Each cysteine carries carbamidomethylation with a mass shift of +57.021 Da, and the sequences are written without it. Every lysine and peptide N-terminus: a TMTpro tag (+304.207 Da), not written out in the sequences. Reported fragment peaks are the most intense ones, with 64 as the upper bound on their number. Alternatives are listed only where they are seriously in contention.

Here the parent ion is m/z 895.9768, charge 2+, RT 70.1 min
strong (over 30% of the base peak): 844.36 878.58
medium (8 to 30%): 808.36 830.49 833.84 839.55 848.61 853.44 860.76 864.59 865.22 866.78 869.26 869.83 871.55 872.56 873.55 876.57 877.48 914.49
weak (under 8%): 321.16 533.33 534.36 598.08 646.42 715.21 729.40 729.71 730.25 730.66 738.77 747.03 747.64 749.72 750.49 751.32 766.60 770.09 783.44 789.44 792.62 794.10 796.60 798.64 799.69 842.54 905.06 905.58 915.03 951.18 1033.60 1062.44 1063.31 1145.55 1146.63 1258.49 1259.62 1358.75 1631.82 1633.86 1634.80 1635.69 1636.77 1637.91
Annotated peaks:
| m/z | ion |
|---|---|
| 729.40 | y7 |
| 844.36 | y8 +D |
| 1145.55 | y11 +GED |
| 1258.49 | y12 +L |
| 533.33 | b2 +EV |
| 646.42 | b3 +L |
| 1062.44 | b7 |
Proposed peptide: EVLGEDDAALAVER (90%)
Chemical formula: C70[13C]7H128N18[15N]2O28
Calculated mass: 1789.9382 Da
Precursor error: +0.4 ppm
Share of listed intensity explained: 13%
Bond coverage: 4 of 13
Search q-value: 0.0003
Protein: Thymidylate kinase (KY5_5111, A0A291QEJ7)
Protein positions: 343-356
Organism: Streptomyces formicae
Neutral mass: 1789.939 Da
Residues whose order the peaks leave open: E1-V2, G4-D6, A8-R14

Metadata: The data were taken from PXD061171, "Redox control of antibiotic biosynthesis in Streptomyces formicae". The sample was taken from Streptomyces formicae. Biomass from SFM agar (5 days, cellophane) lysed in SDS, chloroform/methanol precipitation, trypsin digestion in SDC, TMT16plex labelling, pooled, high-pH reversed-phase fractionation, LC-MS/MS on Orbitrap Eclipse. Recorded for this sample: material: whole-cell biomass; medium: SFM agar; time: 5 days growth. Proteins were proteolysed with trypsin. Note that the data were acquired on Orbitrap Eclipse with CID fragmentation. Low-resolution MS/MS; allow 0.5 m/z on fragment masses.